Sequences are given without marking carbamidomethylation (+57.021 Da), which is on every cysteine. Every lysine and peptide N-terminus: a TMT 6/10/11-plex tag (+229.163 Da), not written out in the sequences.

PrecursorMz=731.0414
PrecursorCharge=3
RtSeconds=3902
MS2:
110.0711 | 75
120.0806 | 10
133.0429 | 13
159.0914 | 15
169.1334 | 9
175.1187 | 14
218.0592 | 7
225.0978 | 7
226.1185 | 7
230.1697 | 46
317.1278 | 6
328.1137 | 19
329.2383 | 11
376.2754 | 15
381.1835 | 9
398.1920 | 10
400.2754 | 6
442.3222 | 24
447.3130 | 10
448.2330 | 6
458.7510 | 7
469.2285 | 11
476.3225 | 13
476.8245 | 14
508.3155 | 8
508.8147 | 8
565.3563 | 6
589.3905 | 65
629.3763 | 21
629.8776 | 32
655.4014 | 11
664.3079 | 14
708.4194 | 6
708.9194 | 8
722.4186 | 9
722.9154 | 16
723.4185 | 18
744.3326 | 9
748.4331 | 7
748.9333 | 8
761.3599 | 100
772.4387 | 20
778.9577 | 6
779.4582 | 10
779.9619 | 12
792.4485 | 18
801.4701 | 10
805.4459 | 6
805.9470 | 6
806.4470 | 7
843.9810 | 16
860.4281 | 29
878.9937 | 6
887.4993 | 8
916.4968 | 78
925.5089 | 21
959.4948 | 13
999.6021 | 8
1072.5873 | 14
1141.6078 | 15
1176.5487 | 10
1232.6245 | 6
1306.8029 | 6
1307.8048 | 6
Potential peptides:
- VLFPDDVGCVVPSECLR, secure
Modifications: only the fixed ones
Chemical formula: C93[13C]4H156N23[15N]O29S2
Theoretical neutral mass: 2190.1016 Da
Mass error: +0.4 ppm
Matched intensity: 49%
Backbone bonds with an ion: 13 of 16
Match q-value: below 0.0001
Interpreted peaks:
| m/z | ion |
|---|---|
| 120.0806 | imm. F |
| 133.0429 | imm. C(cam) |
| 175.1187 | y1 |
| 218.0592 | GC internal |
| 230.1697 | tag ion |
| 317.1278 | VGC internal |
| 328.1137 | PDD internal |
| 329.2383 | b1 |
| 381.1835 | y6^2 |
| 442.3222 | b2 |
| 448.2330 | y3 |
| 589.3905 | b3 |
| 664.3079 | y5 |
| 744.3326 | y6-17 |
| 761.3599 | y6 |
| 801.4701 | b5 |
| 860.4281 | y7 |
| 916.4968 | b6 |
| 959.4948 | y8 |
| 1072.5873 | b8 |
| 1176.5487 | y10 |
| 1232.6245 | b9 |

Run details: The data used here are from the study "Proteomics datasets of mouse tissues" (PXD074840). Sample from Mus musculus. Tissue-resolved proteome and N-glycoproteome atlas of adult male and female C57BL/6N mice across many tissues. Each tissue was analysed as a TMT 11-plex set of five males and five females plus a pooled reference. The protease used was trypsin. Instrument and fragmentation method: Orbitrap Exploris 240, HCD.